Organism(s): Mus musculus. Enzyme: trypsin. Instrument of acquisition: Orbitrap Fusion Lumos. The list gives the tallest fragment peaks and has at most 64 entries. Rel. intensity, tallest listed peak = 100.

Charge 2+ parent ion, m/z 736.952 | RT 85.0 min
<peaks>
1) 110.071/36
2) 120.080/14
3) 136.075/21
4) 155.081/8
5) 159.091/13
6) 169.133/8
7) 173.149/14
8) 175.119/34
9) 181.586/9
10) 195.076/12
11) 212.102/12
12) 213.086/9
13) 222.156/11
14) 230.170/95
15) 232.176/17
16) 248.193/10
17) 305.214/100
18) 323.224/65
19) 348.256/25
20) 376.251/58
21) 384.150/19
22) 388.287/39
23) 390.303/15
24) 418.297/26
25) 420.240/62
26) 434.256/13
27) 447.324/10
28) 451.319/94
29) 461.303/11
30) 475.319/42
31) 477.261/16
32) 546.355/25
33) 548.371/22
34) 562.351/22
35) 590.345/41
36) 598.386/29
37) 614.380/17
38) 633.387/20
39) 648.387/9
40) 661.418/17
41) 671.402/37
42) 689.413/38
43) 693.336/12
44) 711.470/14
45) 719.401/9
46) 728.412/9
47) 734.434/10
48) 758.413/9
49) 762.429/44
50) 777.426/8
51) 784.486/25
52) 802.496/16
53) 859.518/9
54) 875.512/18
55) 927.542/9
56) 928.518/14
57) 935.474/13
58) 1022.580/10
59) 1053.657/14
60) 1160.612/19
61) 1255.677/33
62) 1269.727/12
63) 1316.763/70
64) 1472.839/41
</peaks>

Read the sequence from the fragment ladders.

The precursor ion at m/z 736.952 carries charge 2+, so its neutral mass is 1471.889 Da.

y ladder, read from the C-terminal end, beginning with water plus a proton (19.018):
y1 451.319: +432.301 = K(+304.21)
y2 598.386: +147.067 = F
y3 711.470: +113.084 = L/I
y5 927.542: +216.072 = tentatively D + T, or E + S, order unknown
MH+ - last y ion: 545.35 = tentatively L/I + Q, after taking off the terminal +304.21, order unknown

b fragments, read from the N-terminus, starting with one proton (1.007):
b1 376.251: +375.244 = A with the terminal +304.21
b2 475.319: +99.068 = V
b3 546.355: +71.036 = A
b4 633.387: +87.032 = S
b5 762.429: +129.042 = E
b6 875.512: +113.083 = L/I
b7 1022.580: +147.068 = F
Step from the last b ion to MH+ less water: 432.31 = K(+304.21)

The peptide in the match is [TMTpro]-AVASEIFK[TMTpro], at 1471.890 Da by calculation. The steps do not tell L from I, so the letters chosen there are not shown by the ladders.

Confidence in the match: near certain, 99%
Annotation: 120.080 [imm F]; 305.214 [whole tag]; 348.256 [a1]; 376.251 [b1]; 447.324 [a2]; 451.319 [y1]; 475.319 [b2]; 546.355 [b3]; 598.386 [y2]; 633.387 [b4]; 711.470 [y3]; 734.434 [a5]; 762.429 [b5]; 875.512 [b6]; 927.542 [y5]; 1022.580 [b7]